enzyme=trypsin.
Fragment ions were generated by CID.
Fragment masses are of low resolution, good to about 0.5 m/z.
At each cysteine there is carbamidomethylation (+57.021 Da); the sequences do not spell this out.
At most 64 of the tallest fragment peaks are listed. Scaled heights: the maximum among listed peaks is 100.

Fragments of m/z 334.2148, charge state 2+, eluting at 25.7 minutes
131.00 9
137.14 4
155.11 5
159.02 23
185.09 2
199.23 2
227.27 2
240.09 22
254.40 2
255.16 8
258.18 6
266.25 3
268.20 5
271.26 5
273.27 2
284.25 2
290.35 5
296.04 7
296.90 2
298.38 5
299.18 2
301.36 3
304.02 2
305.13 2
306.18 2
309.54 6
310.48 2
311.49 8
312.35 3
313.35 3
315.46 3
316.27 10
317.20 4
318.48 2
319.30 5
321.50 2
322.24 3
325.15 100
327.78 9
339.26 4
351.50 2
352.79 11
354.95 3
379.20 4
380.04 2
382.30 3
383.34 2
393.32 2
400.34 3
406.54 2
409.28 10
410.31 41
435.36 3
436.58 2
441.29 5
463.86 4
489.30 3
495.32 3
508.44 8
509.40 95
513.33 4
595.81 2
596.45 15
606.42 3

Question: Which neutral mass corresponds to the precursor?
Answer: (m/z − 1.00728) × 2 = 666.415 Da.

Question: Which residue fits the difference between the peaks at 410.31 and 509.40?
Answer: Delta = 99.09; match: valine (V) (residue mass 99.07).

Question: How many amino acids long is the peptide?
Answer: A total of 7 residues.

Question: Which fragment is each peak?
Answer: 131.00 a2+, 137.14 y1-H2O+, 155.11 y1+, 159.02 b2+, 240.09 b3-H2O+, 255.16 y5++, 258.18 b3+, 268.20 y2+, 322.24 y3-NH3+, 325.15 prec-H2O++, 339.26 y3+, 382.30 b5-H2O+, 393.32 y4-NH3+, 400.34 b5+, 410.31 y4+, 495.32 b6-H2O+, 509.40 y5+, 513.33 b6+, 596.45 y6+

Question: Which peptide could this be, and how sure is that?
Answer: ASVAALK[Label:13C(6)15N(2)], firm, 99%

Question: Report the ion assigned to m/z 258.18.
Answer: It is b3+ at m/z 258.18: the first 3 residues (ASV), charge 1+.

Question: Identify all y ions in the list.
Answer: y1, y2, y3, y4, y5 and y6.